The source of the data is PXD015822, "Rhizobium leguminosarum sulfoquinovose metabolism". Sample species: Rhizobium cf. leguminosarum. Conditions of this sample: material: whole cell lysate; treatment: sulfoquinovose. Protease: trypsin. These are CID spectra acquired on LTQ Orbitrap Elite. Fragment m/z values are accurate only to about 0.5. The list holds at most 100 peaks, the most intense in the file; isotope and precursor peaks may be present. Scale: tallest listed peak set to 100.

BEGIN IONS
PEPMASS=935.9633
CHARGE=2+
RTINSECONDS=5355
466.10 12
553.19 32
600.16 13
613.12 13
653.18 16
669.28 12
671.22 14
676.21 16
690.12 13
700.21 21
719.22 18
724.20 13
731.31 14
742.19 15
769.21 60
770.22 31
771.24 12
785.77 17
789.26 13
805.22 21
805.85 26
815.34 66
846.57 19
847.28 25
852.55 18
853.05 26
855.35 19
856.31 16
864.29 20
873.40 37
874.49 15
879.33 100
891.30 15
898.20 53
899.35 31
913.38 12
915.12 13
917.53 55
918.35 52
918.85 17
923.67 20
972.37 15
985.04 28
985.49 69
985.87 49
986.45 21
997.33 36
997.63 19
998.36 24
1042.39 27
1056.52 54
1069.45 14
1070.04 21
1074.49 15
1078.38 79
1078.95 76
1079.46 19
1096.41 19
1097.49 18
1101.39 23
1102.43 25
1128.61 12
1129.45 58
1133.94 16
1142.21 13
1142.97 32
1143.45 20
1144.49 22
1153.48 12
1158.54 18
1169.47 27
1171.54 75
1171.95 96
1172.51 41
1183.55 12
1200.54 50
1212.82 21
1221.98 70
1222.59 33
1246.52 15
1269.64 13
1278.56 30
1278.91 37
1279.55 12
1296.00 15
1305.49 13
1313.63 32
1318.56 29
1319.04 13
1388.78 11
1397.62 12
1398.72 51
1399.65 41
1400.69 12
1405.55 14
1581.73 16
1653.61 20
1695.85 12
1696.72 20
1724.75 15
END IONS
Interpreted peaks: y4 = 466.10; y5 = 553.19; y6 = 700.21; y7 = 815.34; y9 = 1042.39; y10 = 1129.45; y11 = 1200.54; y12 = 1313.63; b7 = 671.22; b8 = 742.19; b11 = 1056.52; b12 = 1171.54; b13 = 1318.56; b14 = 1405.55; b16 = 1653.61; b17 = 1724.75; y11-NH3 = 1183.55; b12-H2O = 1153.48
Peptide call: ASAAEQLASNLN(deam)FSTFAK (prob. 0.99)
Mods: deamidation on N12; Molecular formula: C82H127N21O29; Monoisotopic mass: 1869.9109 Da; Matched intensity: 20%; Backbone bonds with an ion: 10 of 17; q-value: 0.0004; Residues the ladder does not order: A1-Q6, N10-L11, T15-F16